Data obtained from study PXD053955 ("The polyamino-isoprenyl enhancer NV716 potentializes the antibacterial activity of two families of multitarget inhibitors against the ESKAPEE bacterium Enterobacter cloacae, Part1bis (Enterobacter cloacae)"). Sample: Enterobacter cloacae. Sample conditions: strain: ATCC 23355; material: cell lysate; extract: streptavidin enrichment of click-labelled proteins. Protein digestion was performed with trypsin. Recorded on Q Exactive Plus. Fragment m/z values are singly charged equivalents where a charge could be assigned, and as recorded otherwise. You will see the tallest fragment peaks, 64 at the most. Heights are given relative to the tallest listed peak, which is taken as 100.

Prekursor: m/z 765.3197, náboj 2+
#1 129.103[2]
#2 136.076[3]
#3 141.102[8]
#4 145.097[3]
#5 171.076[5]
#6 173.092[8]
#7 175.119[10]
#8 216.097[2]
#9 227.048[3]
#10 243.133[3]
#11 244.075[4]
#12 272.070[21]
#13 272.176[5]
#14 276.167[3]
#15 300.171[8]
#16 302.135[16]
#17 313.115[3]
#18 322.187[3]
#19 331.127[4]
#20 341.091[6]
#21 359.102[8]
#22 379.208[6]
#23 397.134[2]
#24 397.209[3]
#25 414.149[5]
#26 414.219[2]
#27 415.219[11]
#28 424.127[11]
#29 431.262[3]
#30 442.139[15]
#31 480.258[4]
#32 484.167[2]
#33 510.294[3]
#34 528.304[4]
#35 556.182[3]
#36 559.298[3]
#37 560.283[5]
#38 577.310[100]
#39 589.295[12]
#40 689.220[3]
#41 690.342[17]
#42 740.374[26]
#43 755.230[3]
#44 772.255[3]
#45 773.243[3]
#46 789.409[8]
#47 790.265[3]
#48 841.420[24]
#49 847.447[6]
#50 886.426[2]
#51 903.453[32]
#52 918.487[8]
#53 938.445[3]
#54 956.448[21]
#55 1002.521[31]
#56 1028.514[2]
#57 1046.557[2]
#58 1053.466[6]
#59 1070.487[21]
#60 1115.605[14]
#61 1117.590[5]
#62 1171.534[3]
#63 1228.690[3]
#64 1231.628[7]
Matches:
1) C(cam)Q(-nh3)STNDTYPTGFR, likely, 75%
2) none of these, long shot, 25%
Neutral mass: 1528.625 Da
Peak labels: 136.076 immonium Y; 175.119 y1; 216.097 int. TN; 244.075 a2; 272.070 b2; 313.115 int. TND-H2O; 322.187 y2; 331.127 int. TND; 341.091 b3-H2O; 359.102 b3; 379.208 y3; 442.139 b4-H2O; 480.258 y4; 556.182 b5-H2O; 559.298 y5-H2O; 560.283 y5-NH3; 577.310 y5; 689.220 b6; 740.374 y6; 772.255 b7-H2O; 773.243 b7-NH3; 790.265 b7; 841.420 y7; 938.445 y8-H2O; 956.448 y8; 1053.466 y9-NH3; 1070.487 y9; 1171.534 y10